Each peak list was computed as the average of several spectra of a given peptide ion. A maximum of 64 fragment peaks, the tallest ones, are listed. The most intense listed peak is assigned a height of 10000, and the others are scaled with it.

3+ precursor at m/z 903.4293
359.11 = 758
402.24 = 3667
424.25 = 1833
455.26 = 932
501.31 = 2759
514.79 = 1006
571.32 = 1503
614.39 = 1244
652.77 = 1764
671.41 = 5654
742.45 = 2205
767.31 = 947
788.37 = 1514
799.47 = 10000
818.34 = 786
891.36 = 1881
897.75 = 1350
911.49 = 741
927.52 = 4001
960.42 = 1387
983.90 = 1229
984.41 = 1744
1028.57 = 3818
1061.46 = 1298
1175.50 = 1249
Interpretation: VPGVAFGC(cam)GDTNEGDGFTQGAGLVGLGR [99%]
Formula: C115H178N34O40S
Calculated monoisotopic mass: 2707.2660 Da
Cleavages seen: 14 of 27
Order not fixed by the main ion series: V1-A5, G7-C8, G9-D10, E13-F17, G25-R28
Ions assigned: 402.24 = y4, 501.31 = y5, 614.39 = y6, 671.41 = y7, 742.45 = y8, 799.47 = y9, 927.52 = y10, 1028.57 = y11, 514.79 = y11^2, 424.25 = b5, 571.32 = b6, 788.37 = b8, 960.42 = b10, 1061.46 = b11, 1175.50 = b12, 897.75 = precursor-NH3^3, 359.11 = internal EGDG

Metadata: Sample: Zea mays. Tandem mass spectra were obtained by CID.